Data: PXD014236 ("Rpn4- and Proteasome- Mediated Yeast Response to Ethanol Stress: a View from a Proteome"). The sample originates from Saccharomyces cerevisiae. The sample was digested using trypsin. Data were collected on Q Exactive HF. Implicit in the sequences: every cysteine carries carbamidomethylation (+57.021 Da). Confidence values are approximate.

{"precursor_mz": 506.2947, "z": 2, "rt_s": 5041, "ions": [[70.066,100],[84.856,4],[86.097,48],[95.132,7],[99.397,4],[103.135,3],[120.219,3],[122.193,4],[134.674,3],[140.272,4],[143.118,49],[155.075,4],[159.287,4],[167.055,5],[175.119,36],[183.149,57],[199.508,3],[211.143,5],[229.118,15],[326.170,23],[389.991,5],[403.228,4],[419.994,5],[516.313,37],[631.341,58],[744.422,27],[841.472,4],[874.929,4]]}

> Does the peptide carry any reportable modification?
No.

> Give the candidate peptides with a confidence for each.
GLPLDLLDR (confident)

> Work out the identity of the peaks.
70.066: P immonium
631.341: y5
183.149: int. LP-CO
143.118: a2
86.097: L/I immonium
516.313: y4
175.119: y1
744.422: y6
326.170: int. PLD
229.118: int. LD
211.143: int. LP
841.472: y7
403.228: y3

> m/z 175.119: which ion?
What appears at m/z 175.119 is y1, namely the last residue (R), charge 1+.